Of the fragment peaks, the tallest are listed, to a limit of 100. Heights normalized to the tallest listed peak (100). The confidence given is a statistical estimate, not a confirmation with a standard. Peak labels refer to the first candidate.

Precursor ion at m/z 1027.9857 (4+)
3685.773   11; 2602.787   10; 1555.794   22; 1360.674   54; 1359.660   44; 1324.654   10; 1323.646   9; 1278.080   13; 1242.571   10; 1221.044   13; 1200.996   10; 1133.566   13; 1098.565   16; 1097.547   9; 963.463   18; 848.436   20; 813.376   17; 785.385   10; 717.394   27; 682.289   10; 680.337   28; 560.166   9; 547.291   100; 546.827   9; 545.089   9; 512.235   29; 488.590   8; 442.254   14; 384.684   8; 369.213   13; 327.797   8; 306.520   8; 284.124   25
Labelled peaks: 547.29 y5, 717.39 y7 +GI, 848.44 y8 +M, 963.46 y9 +D, 1133.57 y11 +GL, 1359.66 y13 +PE, 680.34 y13^2, 1555.79 y15 +PV, 1097.55 b10, 1323.65 b12 +PE, 1221.04 b22^2, 284.12 int. PEG, 512.24 int. PEGLD, 1324.65 b12 M+1, 1360.67 y13 M+1
Top hit: APVPRPGYQMPEPDGC(cam)SSYFFGLPVPEGLDMGIPAMTK [very likely]
PTMs: carbamidomethylation on C16
Formula: C185H278N44O54S4
Calculated mass: 4107.9243 Da
Intensity explained: 69%
Bonds covered: 10 of 37
Species: Sparus aurata
Neutral mass: 4107.914 Da

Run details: The sample was obtained from Sparus aurata. Experimental condition: material: liver; trial: net handling; time: 45 days. Enzyme used for proteolysis: trypsin. Spectrometer: Q Exactive.